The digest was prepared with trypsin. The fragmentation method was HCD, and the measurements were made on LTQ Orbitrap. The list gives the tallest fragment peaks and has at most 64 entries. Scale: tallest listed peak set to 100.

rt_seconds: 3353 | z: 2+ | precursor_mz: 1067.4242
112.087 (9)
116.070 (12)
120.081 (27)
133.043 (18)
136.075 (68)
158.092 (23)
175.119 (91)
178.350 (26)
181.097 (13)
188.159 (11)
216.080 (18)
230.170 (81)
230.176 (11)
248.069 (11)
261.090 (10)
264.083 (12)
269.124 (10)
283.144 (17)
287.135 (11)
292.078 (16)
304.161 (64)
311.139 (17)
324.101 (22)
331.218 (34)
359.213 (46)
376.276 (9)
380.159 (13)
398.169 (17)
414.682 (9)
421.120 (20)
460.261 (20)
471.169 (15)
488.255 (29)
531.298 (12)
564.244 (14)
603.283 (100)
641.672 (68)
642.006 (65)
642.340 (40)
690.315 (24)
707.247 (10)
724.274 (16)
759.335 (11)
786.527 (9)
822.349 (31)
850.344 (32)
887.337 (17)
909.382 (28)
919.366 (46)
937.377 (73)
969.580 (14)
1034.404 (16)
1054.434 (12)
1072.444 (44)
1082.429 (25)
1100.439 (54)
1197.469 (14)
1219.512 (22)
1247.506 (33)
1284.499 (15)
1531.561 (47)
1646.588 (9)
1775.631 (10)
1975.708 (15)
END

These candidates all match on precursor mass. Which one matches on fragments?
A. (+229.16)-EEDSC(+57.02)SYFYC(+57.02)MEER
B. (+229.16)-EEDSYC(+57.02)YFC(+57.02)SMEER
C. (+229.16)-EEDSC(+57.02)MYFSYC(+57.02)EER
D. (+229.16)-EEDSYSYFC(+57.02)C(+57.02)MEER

Answer: A
Count the b and y ions that match: 19 for A, 10 for B, 11 for C and 11 for D.

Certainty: almost certain
Peak identities: y1 (175.119), y2 (304.161), y4 (564.244), y5 (724.274), y6 (887.337), y7 (1034.404), y8 (1197.469), y9 (1284.499), y11 (1531.561), y12 (1646.588), y13 (1775.631), b1 (359.213), b2 (488.255), b3 (603.283), b4 (690.315), b5 (850.344), b6 (937.377), b7 (1100.439), b8 (1247.506), y1-NH3 (158.092), y2-NH3 (287.135), y5-NH3 (707.247), b6-H2O (919.366), b7-H2O (1082.429), a1 (331.218), a2 (460.261), a5 (822.349), a6 (909.382), a7 (1072.444), a8 (1219.512), internal SC(+57.02) (248.069), internal ME (261.090), internal C(+57.02)M-CO (264.083), internal YF-CO (283.144), internal C(+57.02)M (292.078), internal YF (311.139), internal YC(+57.02) (324.101), internal SYF-H2O (380.159), internal SYF (398.169), internal C(+57.02)ME (421.120), internal FYC(+57.02) (471.169), immonium R-NH3 (112.087), immonium F (120.081), immonium C(cam) (133.043), immonium Y (136.075), intact tag (230.170)